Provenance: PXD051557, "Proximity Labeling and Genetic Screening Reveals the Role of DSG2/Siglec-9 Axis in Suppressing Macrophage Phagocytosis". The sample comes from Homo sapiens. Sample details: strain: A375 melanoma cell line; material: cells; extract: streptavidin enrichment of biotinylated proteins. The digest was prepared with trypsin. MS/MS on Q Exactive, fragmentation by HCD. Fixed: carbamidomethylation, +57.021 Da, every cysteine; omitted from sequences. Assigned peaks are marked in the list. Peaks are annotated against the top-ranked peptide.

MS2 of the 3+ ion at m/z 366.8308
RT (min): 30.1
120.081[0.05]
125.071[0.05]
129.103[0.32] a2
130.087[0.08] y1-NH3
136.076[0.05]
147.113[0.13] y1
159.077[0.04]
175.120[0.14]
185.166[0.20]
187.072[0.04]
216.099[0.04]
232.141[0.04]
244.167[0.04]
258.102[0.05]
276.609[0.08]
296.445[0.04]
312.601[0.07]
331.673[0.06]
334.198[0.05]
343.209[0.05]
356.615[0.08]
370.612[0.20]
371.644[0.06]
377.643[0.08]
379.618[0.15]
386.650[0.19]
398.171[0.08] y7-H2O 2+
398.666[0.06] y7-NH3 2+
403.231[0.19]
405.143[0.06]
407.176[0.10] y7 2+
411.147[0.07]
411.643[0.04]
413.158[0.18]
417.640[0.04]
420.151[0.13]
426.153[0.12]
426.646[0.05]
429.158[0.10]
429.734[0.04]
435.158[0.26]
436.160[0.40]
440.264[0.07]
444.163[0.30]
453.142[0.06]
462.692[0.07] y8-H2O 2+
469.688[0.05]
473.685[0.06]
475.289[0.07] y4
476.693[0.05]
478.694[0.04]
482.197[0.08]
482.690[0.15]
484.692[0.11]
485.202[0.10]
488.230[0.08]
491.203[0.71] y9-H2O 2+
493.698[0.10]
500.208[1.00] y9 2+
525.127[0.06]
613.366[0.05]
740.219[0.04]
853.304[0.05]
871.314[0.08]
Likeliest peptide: VGENADSQIK with a calcium ion in place of two protons (+37.947 Da) (unlocalised)
Confidence: 35%
Also possible: something else, 65%